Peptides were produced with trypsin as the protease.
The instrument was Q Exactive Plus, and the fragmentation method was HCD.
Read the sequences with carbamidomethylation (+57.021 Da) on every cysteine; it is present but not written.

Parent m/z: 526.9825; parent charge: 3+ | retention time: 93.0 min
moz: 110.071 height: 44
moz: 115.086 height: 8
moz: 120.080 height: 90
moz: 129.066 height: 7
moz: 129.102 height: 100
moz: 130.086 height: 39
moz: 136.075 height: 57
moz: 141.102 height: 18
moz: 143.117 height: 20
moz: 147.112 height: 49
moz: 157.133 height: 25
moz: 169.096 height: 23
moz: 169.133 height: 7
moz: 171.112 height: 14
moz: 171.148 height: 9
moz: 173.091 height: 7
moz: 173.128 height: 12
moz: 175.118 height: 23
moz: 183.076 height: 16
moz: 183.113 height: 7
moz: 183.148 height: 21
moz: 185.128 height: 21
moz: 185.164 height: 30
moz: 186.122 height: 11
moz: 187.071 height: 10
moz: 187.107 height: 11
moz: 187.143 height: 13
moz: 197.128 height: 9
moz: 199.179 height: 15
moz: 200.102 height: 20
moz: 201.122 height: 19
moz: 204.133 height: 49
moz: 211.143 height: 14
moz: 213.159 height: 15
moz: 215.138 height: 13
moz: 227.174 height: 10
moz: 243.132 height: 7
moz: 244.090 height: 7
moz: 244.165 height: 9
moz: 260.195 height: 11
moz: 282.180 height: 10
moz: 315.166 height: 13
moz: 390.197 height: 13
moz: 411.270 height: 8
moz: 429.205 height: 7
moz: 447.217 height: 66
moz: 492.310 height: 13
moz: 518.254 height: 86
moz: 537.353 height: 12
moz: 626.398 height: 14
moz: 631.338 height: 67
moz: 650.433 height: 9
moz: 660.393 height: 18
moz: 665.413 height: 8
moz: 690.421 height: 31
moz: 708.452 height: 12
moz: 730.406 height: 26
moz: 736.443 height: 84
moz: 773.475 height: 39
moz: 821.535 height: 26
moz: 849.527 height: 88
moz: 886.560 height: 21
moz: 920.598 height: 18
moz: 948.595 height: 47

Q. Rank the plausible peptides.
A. AQPRVLAIVLAGGEGK - almost certain, 99%

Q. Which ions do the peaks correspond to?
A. int. AG (129.066) | y(1)-H2O (129.102) | y(1)-NH3 (130.086) | y(1) (147.112) | int. LA-CO (157.133) | b(2)-NH3 (183.076) | int. LA (185.128) | int. VL-CO (185.164) | y(2)-H2O (186.122) | int. GE (187.071) | y(2)-NH3 (187.107) | b(2) (200.102) | y(2) (204.133) | int. VL (213.159) | int. GGE (244.090) | y(3)-H2O (315.166) | y(4) (390.197) | y(5)-H2O (429.205) | y(5) (447.217) | y(6) (518.254) | int. PRVLA (537.353) | y(7) (631.338) | int. PRVLAI (650.433) | b(6) (665.413) | y(14)^2 (690.421) | a(7) (708.452) | y(8) (730.406) | b(7) (736.443) | a(8) (821.535) | b(8) (849.527) | a(9) (920.598) | b(9) (948.595)

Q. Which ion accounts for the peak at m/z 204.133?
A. mz=204.133; ion=y(2); description=the last 2 residues (GK), charge 1+

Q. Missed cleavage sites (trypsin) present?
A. 1 left uncut: after R4.

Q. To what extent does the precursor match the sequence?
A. The deviation from the calculated m/z of 526.9824 is +0.2 ppm.